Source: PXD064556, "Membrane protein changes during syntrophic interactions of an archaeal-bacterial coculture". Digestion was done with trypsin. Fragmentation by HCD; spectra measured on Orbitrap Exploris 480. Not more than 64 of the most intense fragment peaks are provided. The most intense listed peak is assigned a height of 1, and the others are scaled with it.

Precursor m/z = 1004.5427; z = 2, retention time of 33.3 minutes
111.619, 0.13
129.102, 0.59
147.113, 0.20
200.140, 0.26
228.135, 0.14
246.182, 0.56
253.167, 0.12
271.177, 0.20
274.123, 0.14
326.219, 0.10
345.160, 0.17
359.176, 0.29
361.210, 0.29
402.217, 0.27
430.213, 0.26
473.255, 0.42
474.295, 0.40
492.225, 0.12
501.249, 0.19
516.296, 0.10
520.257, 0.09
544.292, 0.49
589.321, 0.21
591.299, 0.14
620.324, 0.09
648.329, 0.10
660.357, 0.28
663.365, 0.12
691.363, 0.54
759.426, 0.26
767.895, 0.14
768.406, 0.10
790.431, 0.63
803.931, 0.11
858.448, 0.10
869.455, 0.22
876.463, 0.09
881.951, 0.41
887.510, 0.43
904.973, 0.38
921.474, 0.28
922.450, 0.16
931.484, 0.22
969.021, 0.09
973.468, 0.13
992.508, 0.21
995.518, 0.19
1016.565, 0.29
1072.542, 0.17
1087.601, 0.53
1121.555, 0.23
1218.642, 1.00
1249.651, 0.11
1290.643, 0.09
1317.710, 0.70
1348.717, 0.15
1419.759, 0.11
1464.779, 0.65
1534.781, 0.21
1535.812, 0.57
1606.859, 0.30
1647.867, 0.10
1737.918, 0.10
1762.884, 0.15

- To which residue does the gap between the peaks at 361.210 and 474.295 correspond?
  The step is 113.085; leucine or isoleucine (L/I) has residue mass 113.084 and matches it.

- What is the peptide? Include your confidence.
  * AKAMAAFVMAEKVADIDVK: almost certain

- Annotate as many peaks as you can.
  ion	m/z
y11	1218.642
y12	1317.710
y13	1464.779
b8	790.431
y1-H2O	129.102
y14	1535.812
y2	246.182
b7	691.363
y10	1087.601
b6	544.292
b5	473.255
b17^2	881.951
y4	474.295
y17^2	904.973
y15	1606.859
y9	1016.565
y3	361.210
y6	660.357
b9	921.474
b4	402.217
b2	200.140
y7	759.426
b11	1121.555
y16^2	869.455
b18^2	931.484
y5	589.321
b15	1534.781
b10	992.508
y1	147.113
b3	271.177
internal AMAA	345.160
b17	1762.884
b13	1348.717
internal AMA	274.123
b15^2	767.895
a7	663.365
b3-H2O	253.167
b14	1419.759
b12	1249.651
y15^2	803.931
a6	516.296
y14^2	768.406
b16	1647.867
y18^2	969.021

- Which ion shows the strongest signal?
  The ion at m/z 1218.642 is y11, corresponding to the last 11 residues (MAEKVADIDVK), charge 1+.